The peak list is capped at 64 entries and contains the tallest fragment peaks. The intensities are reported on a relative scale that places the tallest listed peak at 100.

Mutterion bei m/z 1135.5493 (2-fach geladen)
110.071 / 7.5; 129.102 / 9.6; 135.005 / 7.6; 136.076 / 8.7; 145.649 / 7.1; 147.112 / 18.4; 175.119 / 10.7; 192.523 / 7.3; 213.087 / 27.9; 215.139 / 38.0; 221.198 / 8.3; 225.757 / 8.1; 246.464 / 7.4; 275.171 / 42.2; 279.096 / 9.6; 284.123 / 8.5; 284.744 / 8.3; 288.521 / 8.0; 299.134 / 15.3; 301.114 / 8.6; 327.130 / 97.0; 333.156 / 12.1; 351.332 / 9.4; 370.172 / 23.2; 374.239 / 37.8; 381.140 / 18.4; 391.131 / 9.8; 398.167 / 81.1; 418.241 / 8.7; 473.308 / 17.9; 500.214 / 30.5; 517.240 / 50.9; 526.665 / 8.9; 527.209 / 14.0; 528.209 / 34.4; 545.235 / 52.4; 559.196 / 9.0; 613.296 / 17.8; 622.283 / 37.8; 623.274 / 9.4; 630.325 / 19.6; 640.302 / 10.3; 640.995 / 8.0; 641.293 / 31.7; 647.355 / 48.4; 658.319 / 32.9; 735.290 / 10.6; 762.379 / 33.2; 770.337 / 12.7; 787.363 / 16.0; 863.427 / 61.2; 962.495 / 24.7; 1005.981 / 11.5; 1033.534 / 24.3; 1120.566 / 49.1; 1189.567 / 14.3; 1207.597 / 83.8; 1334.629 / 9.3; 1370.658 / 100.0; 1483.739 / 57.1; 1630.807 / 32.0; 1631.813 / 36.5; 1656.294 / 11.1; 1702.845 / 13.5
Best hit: EIPDNAFLYSSAVTDC[+71.0371]VVGAK (confidence 90%)
Mass error: -4.2 ppm
Matched intensity: 71%
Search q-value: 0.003
Measured neutral mass: 2269.084 Da
Order not fixed by the main ion series: E1-A6, G19-A20
Fragment matches: y(1)-H2O 129.10, imm Y 136.08, y(1) 147.11, PD internal 213.09, a(2) 215.14, y(3) 275.17, DNA internal 301.11, PDN internal 327.13, NAF internal 333.16, y(4) 374.24, TDC[+71.0371] internal 391.13, PDNA internal 398.17, y(5) 473.31, PDNAF internal 545.24, b(6)-H2O 622.28, y(6)-NH3 630.33, y(6) 647.36, PDNAFL internal 658.32, y(7) 762.38, b(7)-NH3 770.34, b(7) 787.36, y(8) 863.43, y(9) 962.50, y(19)-NH3++ 1005.98, y(10) 1033.53, y(11) 1120.57, y(12) 1207.60, y(13) 1370.66, y(14) 1483.74, y(15) 1630.81, y(15) 13C 1631.81

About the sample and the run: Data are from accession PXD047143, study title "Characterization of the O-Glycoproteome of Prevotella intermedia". Biological source: Prevotella intermedia ATCC 25611 = DSM 20706. Sample details: strain: ATCC 25611. The enzyme used for digestion was trypsin. Recorded on Orbitrap Fusion Lumos.